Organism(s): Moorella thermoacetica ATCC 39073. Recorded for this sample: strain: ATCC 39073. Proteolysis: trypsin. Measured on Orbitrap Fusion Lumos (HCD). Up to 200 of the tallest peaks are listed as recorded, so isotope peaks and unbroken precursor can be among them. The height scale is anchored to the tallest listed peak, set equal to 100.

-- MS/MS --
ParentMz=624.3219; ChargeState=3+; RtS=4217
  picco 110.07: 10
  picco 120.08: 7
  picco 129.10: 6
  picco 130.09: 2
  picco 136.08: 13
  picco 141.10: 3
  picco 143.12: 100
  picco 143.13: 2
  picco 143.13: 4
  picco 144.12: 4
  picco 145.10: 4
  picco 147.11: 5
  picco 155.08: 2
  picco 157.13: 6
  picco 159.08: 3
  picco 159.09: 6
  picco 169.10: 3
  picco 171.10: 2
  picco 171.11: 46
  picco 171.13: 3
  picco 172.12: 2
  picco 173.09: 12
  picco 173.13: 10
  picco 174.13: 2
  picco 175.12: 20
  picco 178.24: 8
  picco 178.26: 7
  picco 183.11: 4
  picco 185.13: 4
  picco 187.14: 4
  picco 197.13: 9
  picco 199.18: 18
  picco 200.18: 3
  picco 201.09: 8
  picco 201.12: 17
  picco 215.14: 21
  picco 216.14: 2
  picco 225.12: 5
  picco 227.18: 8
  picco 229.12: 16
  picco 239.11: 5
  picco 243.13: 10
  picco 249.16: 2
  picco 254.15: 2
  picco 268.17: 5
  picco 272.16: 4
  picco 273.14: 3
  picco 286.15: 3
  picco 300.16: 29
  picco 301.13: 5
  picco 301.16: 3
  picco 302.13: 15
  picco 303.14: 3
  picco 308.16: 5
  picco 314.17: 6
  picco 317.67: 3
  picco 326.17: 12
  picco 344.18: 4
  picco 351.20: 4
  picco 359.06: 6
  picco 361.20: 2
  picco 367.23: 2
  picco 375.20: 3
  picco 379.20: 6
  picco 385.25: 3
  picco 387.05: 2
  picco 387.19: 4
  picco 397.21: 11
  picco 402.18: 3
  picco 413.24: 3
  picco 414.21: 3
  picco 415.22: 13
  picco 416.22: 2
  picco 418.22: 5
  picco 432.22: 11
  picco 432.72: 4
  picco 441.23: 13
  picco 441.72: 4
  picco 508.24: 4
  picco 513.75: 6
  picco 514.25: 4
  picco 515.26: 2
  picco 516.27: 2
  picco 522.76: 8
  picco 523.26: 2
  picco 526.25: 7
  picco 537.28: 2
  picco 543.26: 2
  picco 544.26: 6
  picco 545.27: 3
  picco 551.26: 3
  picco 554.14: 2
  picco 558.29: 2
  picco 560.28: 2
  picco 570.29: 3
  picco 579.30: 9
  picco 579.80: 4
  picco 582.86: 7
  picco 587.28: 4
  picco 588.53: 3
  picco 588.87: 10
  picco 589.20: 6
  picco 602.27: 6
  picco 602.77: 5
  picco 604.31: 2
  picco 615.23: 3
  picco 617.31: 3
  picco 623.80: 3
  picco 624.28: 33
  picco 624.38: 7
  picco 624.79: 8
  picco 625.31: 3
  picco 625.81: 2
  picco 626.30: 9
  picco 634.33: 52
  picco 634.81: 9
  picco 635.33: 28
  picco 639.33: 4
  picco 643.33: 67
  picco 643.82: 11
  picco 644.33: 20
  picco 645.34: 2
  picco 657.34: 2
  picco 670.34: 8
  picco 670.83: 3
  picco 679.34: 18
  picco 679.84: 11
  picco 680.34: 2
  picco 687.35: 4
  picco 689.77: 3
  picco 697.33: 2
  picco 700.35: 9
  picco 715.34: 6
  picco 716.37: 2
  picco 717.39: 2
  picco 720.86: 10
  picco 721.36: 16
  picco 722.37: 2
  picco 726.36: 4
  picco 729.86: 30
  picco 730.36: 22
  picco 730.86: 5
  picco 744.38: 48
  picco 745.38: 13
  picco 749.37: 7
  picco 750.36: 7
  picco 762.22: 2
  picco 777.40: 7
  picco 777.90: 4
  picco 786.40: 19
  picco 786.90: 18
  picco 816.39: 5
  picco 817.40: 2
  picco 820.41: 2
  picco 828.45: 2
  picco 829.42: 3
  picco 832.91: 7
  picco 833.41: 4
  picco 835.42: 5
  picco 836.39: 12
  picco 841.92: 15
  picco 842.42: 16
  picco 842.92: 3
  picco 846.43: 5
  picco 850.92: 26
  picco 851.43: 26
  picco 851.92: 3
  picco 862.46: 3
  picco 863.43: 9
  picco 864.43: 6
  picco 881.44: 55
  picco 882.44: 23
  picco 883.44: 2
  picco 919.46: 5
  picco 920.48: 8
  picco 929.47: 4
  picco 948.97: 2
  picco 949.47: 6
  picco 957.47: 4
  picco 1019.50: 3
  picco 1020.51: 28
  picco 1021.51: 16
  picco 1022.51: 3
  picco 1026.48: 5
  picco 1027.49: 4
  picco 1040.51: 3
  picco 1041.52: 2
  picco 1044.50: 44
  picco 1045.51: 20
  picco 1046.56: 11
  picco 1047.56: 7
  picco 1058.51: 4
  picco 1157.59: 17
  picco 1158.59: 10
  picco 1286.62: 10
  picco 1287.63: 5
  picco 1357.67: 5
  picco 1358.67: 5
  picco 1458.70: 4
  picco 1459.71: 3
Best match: AVELTAELYHTPQGWR
Certainty: 99%
PTMs: none; Molecular formula: C85H127N23O25; Error: +3.5 ppm; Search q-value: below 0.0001; From protein: Lumazine-binding domain protein (Moth_0342, Q2RLL3); Observed mass: 1869.944 Da; Order not shown by the fragments: A1-V2, P12-Q13
Matched peaks:
y1+: 175.12
y2+: 361.20
y3+: 418.22
y5+: 643.33
y6+: 744.38
y7+: 881.44
y7++: 441.23
y8+: 1044.50
y8++: 522.76
y9+: 1157.59
y9++: 579.30
y10+: 1286.62
y10++: 643.82
y11+: 1357.67
y11++: 679.34
y12++: 729.86
y13++: 786.40
y14++: 850.92
b2+: 171.11
b3+: 300.16
b4+: 413.24
y5-NH3+: 626.30
y7-H2O+: 863.43
y7-H2O++: 432.22
y8-H2O+: 1026.48
y8-H2O++: 513.75
y9-H2O++: 570.29
y10-H2O++: 634.81
y11-H2O++: 670.34
y12-H2O++: 720.86
y13-H2O++: 777.40
y14-H2O++: 841.92
a2+: 143.12
a3+: 272.16
a4+: 385.25
internal-TA-CO: 145.10
internal-TA-H2O: 155.08
internal-TA: 173.09
internal-LT-CO: 187.14
internal-LT-H2O: 197.13
internal-AE: 201.09
internal-VE-CO: 201.12
internal-LT: 215.14
internal-EL-H2O: 225.12
internal-VE: 229.12
internal-HT: 239.11
internal-EL: 243.13
internal-YH-CO: 273.14
internal-YH: 301.13
internal-TAE: 302.13
internal-AEL: 314.17
internal-ELT-H2O: 326.17
internal-ELT: 344.18
internal-YHT: 402.18
internal-LYH: 414.21
internal-ELTA: 415.22
internal-ELYH: 543.26
H immonium: 110.07
Y immonium: 136.08
W immonium: 159.09
a2+ 13C: 144.12
b2+ 13C: 172.12
internal-LT 13C: 216.14
b3+ 13C: 301.16
internal-TAE 13C: 303.14
internal-ELTA 13C: 416.22
y7-H2O++ 13C: 432.72
y8-H2O++ 13C: 514.25
y8++ 13C: 523.26
y9++ 13C: 579.80
y5+ 13C: 644.33
y5+ 13C2: 645.34
y11-H2O++ 13C: 670.83
y11++ 13C: 679.84
y11++ 13C2: 680.34
y12-H2O++ 13C: 721.36
y12++ 13C: 730.36
y12++ 13C2: 730.86
y6+ 13C: 745.38
y13-H2O++ 13C: 777.90
y13++ 13C: 786.90
y14-H2O++ 13C: 842.42
y14-H2O++ 13C2: 842.92
y14++ 13C: 851.43
y14++ 13C2: 851.92
y7-H2O+ 13C: 864.43
y7+ 13C: 882.44
y7+ 13C2: 883.44
y8-H2O+ 13C: 1027.49
y8+ 13C: 1045.51
y9+ 13C: 1158.59
y10+ 13C: 1287.63
y11+ 13C: 1358.67